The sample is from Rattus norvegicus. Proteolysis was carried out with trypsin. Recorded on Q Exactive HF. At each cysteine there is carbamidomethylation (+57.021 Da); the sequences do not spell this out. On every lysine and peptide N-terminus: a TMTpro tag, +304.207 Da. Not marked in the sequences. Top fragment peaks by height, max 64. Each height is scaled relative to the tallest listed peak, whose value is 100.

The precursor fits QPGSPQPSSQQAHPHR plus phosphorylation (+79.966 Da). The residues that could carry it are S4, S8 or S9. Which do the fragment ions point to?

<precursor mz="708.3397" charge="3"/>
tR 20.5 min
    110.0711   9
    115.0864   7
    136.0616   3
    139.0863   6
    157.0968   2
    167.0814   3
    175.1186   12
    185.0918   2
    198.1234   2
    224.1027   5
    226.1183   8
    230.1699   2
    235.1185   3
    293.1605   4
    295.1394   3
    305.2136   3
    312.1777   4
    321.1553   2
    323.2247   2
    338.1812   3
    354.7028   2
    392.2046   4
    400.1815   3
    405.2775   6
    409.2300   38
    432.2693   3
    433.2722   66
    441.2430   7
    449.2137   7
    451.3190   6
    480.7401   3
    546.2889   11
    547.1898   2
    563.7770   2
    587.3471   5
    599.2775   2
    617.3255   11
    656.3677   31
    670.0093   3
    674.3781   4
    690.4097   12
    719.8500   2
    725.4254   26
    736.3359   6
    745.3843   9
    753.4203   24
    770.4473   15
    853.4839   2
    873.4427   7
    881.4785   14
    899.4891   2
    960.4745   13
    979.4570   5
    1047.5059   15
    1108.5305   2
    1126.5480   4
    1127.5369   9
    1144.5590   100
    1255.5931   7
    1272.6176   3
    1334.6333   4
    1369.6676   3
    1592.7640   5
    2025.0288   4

Take b6 at 979.4570, y9 at 1047.5059 and y10 at 1144.5590: this evidence fits S4 and not S8. There is a fit between y8 at 960.4745, y9 at 1047.5059 and y10 at 1144.5590 and S4, and none between y8 at 960.4745, y9 at 1047.5059 and y10 at 1144.5590 and S9. Result: site S4, QPGS(ph)PQPSSQQAHPHR.

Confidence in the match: 99%
Peak labels:
110.0711	immonium H
157.0968	internal-PS-CO
167.0814	internal-PS-H2O
175.1186	y1
185.0918	internal-PS
198.1234	internal-PQ-CO
226.1183	internal-PQ
235.1185	internal-HP
305.2136	whole tag
312.1777	y2
392.2046	y3-NH3
400.1815	internal-QPSS
405.2775	a1
409.2300	y3
433.2722	b1
480.7401	y8++
546.2889	y4
547.1898	internal-PGS(ph)PQ
563.7770	y10-H2O++
587.3471	b3
599.2775	internal-PSSQQA
617.3255	y5
656.3677	b4-H3PO4
719.8500	y13-H3PO4++
736.3359	b4-H2O
745.3843	y6
753.4203	b5-H3PO4
873.4427	y7
881.4785	b6-H3PO4
960.4745	y8
979.4570	b6
1047.5059	y9
1126.5480	y10-H2O
1127.5369	y10-NH3
1144.5590	y10
1255.5931	y11-NH3
1272.6176	y11
1369.6676	y12
1592.7640	y15-H3PO4